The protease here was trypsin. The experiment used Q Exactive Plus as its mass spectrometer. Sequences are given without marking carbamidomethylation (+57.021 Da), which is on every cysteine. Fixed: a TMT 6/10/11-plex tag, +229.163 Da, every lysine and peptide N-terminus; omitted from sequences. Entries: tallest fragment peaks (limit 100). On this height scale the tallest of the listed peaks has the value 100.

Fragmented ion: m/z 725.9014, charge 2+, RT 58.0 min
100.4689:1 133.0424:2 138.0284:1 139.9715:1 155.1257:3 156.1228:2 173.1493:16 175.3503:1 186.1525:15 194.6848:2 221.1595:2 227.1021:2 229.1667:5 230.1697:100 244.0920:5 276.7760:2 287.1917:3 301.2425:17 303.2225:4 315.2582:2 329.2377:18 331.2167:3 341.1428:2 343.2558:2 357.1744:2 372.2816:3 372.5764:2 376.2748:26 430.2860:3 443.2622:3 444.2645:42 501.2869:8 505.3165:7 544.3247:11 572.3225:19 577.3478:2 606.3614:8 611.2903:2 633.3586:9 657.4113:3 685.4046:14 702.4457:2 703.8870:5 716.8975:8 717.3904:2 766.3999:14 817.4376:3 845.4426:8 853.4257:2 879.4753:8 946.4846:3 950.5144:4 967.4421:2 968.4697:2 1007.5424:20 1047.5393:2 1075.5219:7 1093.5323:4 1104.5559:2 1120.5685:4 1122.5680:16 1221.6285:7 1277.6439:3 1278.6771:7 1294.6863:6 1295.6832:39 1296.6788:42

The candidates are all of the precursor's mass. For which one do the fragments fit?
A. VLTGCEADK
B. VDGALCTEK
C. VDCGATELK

B, namely VDGALCTEK. Matched fragment ions of the b and y series: 4 for A, 16 for B and 6 for C.

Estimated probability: 99%
Marked peaks: immonium C(cam) 133.0424; intact tag 230.1697; int(DGA) 244.0920; a1 301.2425; b1 329.2377; int(DGAL) 357.1744; y1 376.2748; b2 444.2645; b3 501.2869; y2 505.3165; a4 544.3247; b4 572.3225; y3 606.3614; a5 657.4113; b5 685.4046; parent-H2O++ 716.8975; parent-NH3++ 717.3904; y4 766.3999; a6 817.4376; b6 845.4426; y5 879.4753; b7 946.4846; y6 950.5144; y7 1007.5424; b8 1075.5219; y8-H2O 1104.5559; y8 1122.5680